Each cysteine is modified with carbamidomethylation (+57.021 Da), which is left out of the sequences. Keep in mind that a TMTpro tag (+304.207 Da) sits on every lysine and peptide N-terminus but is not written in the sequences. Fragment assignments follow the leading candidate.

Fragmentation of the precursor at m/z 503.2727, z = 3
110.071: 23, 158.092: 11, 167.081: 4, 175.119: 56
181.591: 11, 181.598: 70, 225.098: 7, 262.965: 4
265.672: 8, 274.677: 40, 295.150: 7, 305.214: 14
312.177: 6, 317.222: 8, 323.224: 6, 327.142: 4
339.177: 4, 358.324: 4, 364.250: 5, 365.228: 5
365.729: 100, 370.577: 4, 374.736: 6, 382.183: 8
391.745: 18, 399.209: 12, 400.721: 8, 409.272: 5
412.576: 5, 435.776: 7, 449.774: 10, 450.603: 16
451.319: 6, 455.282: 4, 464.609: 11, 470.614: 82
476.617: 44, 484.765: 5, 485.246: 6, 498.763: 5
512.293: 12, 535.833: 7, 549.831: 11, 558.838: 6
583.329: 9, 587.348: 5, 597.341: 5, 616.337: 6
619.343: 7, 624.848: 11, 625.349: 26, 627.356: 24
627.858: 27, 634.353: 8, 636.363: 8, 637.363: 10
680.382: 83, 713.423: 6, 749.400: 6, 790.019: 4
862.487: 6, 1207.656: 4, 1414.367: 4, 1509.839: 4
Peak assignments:
y1 175.119
y2 312.177
y3 399.209
y4 512.293
y5 583.329
y6 680.382
b2++ 274.677
b6++ 498.763
y1-NH3 158.092
y2-NH3 295.150
y3-NH3 382.183
y7-H3PO4 749.400
y8-H3PO4 862.487
b2-H2O++ 265.672
b4-H3PO4++ 365.729
b6-H3PO4++ 449.774
b8-H3PO4++ 549.831
a1 364.250
precursor-H3PO4+++ 470.614
int(SH) 225.098
H immonium 110.071
tag ion 305.214
Shortlist:
* SRLS[+79.9663]PALSHR (prob. 98%)
PTMs: phosphorylation on S4; Molecular formula: C55[13C]7H108N19[15N]2O20P; Theoretical neutral mass: 1506.7993 Da; Precursor mass error: -2.0 ppm; Bonds covered: 7 of 9; Protein match: Myopalladin (Mypn, Q5DTJ9); Taxon: Mus musculus; Residues the ladder does not order: S1-R2, L3-S4

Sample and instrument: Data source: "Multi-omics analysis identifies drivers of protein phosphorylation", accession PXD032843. The sample was taken from Mus musculus. Sample details: strain: Collaborative Cross strains (mixed in multiplex); material: heart; treatment: fasted 6 hours; extract: Fe-NTA phosphopeptide enrichment; multiplexed samples: male and female mice of 58 Collaborative Cross strains plus pooled reference. Enzyme: trypsin. Fragmentation mode: HCD.